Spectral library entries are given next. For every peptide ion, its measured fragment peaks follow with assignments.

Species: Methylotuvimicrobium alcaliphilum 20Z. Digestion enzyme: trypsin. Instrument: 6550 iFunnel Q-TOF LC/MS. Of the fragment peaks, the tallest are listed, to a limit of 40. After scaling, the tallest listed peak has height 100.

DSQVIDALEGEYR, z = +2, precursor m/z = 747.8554
86.096|8.81 = Imm-L/I
101.070|79.15 = Imm-Q
136.074|15.80 = Imm-Y
147.112|9.20
175.091|16.72
185.138|19.86
203.065|9.41 = b2
216.093|8.31
228.133|12.52 = int(QV)
242.147|20.01
247.144|8.52
303.188|15.65
313.112|12.23 = b3-H2O
331.124|76.42 = b3
332.118|9.99
338.183|9.34 = y2
402.197|12.76 = a4
430.193|100.00 = b4
462.210|8.81
467.222|23.12 = y3
524.248|36.77 = y4
543.277|22.53 = b5
640.613|8.59
646.826|17.96 = y11++
653.289|34.52 = y5
715.648|9.82
729.344|9.21 = b7
749.881|14.18
750.382|15.22
750.882|17.26
766.373|15.53 = y6
837.406|12.13 = y7
842.423|9.82 = b8
843.418|10.69
887.447|12.18
952.440|38.06 = y8
1033.033|10.64
1065.518|60.69 = y9
1116.559|12.32
1164.589|13.50 = y10
Conf.: 99%

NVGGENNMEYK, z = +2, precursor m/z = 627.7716
72.081|17.27 = Imm-V
88.038|7.21
112.085|2.64
127.085|2.58
130.085|3.16 = y1-NH3
141.101|3.17
147.113|4.48 = y1
166.063|2.89
186.125|100.00 = a2
187.120|13.46
214.120|58.69 = b2
244.095|2.67 = int(EN)
270.182|2.59
271.143|2.75 = b3
310.174|6.15 = y2
342.217|3.10
439.219|3.57 = y3
457.203|3.47 = b5
506.241|3.50
506.747|4.17
555.207|4.08
557.263|4.36
570.752|5.60 = y10++
572.257|3.49
576.774|2.68
577.306|4.92
577.799|5.78
603.243|2.70
610.251|3.71
612.333|3.82
619.262|2.79 = prec-NH3++
629.380|27.25
629.849|10.37
630.377|72.51
630.838|5.85
631.372|21.92
798.342|2.87 = y6
984.425|5.27 = y8
1041.429|33.06 = y9
1150.488|4.46
Conf.: 99%

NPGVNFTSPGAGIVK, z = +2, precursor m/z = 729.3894
70.064|83.94 = Imm-P
72.080|28.98 = Imm-V
86.095|49.10 = Imm-L/I
102.054|26.81
147.114|28.49 = y1
195.074|27.93 = b2-NH3
212.103|41.58 = b2
242.148|23.72 = int(AGI)
252.097|36.69 = b3-NH3
269.126|58.35 = b3
270.123|24.67
271.137|29.44
272.165|41.70
299.172|25.61 = int(GAGI)
323.170|46.29
340.197|41.50 = a4
351.167|49.22 = b4-NH3
359.267|25.44 = y3
368.192|39.06 = b4
370.191|25.37
452.596|27.32
484.269|24.62
521.728|25.00
534.748|34.33
641.396|40.26 = y7
664.354|28.03
672.367|96.48 = y14++
711.877|24.05
720.388|34.25 = prec-H2O++
720.883|68.21 = prec-NH3++
731.013|28.74
731.390|96.39
731.854|76.37
732.382|100.00
733.329|50.98
829.483|49.00 = y9
976.546|30.03 = y10
977.553|36.47 = y10 isotope
1090.581|38.06 = y11
1091.590|39.87 = y11 isotope
Conf.: 99%